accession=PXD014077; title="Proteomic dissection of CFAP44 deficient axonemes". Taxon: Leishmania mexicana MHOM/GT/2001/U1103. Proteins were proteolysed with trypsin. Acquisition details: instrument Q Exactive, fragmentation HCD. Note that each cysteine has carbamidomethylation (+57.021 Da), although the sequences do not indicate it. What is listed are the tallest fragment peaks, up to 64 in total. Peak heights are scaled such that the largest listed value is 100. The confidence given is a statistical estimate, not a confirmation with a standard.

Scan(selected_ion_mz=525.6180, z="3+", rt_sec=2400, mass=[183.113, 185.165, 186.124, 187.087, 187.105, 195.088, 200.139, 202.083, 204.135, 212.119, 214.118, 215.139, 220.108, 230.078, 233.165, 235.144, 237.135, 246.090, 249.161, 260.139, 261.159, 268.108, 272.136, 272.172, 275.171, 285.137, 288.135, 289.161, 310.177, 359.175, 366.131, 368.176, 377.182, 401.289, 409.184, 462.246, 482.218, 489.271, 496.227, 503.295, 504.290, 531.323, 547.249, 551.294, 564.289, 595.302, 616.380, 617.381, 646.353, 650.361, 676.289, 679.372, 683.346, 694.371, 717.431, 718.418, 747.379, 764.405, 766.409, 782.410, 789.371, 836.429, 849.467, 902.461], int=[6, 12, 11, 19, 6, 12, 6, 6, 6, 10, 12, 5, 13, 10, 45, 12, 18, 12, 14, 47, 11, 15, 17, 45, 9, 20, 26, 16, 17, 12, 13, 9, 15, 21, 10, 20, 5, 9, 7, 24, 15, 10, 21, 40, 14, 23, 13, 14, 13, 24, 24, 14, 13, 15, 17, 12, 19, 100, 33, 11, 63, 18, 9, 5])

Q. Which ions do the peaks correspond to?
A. {"y8-H2O": 764.41, "b5": 595.30, "y4-NH3++": 187.09, "b2": 237.14, "b6": 694.37, "y7": 683.35, "internal-MNL": 359.18, "y8": 782.41, "y2-H2O": 186.12, "internal-GHVD": 409.18, "y5": 489.27, "y3": 275.17, "b3": 368.18, "y2-NH3": 187.11, "y2": 204.14, "b4": 482.22}

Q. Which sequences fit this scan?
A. VHMNLVVVGHVDAGK
Posterior probability: 90%

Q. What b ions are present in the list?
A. b2, b3, b4, b5 and b6.

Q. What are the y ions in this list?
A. y2, y3, y5, y7 and y8.

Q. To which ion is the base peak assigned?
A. m/z 764.405 is assigned as y8-H2O, that is, the last 8 residues (VGHVDAGK), charge 1+ after loss of water.

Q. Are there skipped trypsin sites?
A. Missed sites: 0.